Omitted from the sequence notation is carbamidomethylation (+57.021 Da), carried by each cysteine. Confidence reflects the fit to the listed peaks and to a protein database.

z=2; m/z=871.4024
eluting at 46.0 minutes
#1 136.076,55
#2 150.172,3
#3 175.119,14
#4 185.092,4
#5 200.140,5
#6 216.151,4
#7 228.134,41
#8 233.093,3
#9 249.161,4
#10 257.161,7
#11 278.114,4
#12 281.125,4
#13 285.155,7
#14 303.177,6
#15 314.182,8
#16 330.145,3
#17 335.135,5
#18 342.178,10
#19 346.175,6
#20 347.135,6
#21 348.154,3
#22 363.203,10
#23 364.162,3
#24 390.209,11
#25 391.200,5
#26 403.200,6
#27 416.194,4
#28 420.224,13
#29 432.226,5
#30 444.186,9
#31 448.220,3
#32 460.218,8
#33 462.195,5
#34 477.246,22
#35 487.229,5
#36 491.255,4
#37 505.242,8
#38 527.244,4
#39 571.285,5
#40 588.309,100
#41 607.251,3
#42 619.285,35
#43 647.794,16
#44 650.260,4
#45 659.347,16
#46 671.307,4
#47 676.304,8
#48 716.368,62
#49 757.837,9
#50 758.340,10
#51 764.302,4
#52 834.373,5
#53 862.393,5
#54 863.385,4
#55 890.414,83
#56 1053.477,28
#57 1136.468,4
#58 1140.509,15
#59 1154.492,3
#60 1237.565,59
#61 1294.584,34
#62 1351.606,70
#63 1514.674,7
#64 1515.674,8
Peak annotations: Imm-Y at 136.076, internal PS at 185.092, a3+ at 200.140, b3+ at 228.134, internal YGG at 278.114, internal PSY-H2O at 330.145, internal PSY at 348.154, a4+ at 363.203, b4+ at 391.200, a5+ at 420.224, b5+ at 448.220, a6+ at 477.246, b6-H2O+ at 487.229, b6+ at 505.242, y9++ at 527.244, y11++ at 619.285, y12++ at 647.794, y13++ at 676.304, y14++ at 757.837, y14++ isotope at 758.340, b9-H2O+ at 834.373, p-H2O++ at 862.393, y8+ at 890.414, y9+ at 1053.477, y10+ at 1140.509, y11+ at 1237.565, y12+ at 1294.584, y13+ at 1351.606, y14+ at 1514.674, y14+ isotope at 1515.674
Peptide: GGLYGGPSYCGAPTSQR[Methyl]
Assignment confidence: 85%
Molecular formula: C74H112N22O25S
Error: +0.7 ppm
Intensity explained: 62%
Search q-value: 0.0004

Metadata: Proteolysis: trypsin. Mass spectrometer: Q Exactive HF-X. Fragmentation method: HCD.